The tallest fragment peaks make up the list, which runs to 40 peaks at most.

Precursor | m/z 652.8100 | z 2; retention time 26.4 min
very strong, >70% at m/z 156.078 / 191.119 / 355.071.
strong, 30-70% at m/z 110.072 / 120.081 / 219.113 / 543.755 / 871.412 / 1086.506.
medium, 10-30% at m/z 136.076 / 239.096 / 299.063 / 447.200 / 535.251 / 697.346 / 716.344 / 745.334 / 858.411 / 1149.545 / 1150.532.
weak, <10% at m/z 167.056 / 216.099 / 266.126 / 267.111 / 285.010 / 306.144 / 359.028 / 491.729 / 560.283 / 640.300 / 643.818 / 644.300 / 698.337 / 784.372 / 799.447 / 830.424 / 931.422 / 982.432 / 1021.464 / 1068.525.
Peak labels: 156.078 = y1, 447.200 = y3, 560.283 = y4, 697.346 = y5, 784.372 = y6, 871.412 = y7, 1086.506 = y9, 543.755 = y9^2, 219.113 = b2, 306.144 = b3, 745.334 = b7, 858.411 = b8, 1021.464 = b9, 1149.545 = b10, 266.126 = y2-H2O, 267.111 = y2-NH3, 982.432 = y8-NH3, 491.729 = y8-NH3^2, 191.119 = a2, 830.424 = a8, 644.300 = precursor-NH3^2, 216.099 = int. SQ, 110.072 = imm. H, 120.081 = imm. F, 136.076 = imm. Y
Peptide: AFSQSSHLYQH
Confidence: firm, 99%
Modifications: none
Calculated mass: 1303.5945 Da
Mass error: +8.3 ppm
Bond coverage: 9 of 10
Protein match: Zinc finger protein 3 (ZNF3, P17036)
Position in protein: 348-358

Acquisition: The sample was taken from Homo sapiens. Fragmentation was carried out by HCD.